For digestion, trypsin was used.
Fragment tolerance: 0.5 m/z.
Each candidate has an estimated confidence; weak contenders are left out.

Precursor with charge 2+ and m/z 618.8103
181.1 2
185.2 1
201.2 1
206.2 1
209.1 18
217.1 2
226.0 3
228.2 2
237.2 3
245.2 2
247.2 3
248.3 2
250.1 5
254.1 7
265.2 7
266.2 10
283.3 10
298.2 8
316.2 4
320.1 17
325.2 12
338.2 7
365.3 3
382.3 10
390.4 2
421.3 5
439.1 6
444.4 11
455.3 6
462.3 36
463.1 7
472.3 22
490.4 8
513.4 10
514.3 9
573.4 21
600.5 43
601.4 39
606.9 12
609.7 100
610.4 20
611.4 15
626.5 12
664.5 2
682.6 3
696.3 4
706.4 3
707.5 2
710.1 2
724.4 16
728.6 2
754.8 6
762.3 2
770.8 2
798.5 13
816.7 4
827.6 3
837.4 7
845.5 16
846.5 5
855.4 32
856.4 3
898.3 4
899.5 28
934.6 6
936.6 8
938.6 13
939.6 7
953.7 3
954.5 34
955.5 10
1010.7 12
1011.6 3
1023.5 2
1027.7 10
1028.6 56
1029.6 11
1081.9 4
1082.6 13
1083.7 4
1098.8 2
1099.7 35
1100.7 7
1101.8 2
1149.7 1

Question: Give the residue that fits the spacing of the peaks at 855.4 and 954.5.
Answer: Delta = 99.1; match: valine (V) (residue mass 99.1).

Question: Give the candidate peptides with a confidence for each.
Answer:
#1 HAETGDIMVQK(+8) (99%)

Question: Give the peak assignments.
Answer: 181.1 [a2], 209.1 [b2], 265.2 [y2-H2O], 266.2 [y2-NH3], 283.3 [y2], 320.1 [b3-H2O], 338.2 [b3], 365.3 [y3-NH3], 382.3 [y3], 421.3 [b4-H2O], 513.4 [y4], 609.7 [p-H2O^2+], 626.5 [y5], 706.4 [b7-H2O], 724.4 [b7], 798.5 [y7], 837.4 [b8-H2O], 855.4 [b8], 856.4 [b8 13C], 899.5 [y8], 936.6 [b9-H2O], 954.5 [b9], 955.5 [b9 13C], 1028.6 [y9], 1029.6 [y9 13C], 1082.6 [b10 or y10-NH3], 1099.7 [y10], 1100.7 [y10 13C]

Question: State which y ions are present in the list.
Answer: y2, y3, y4, y5, y7, y8, y9 and y10.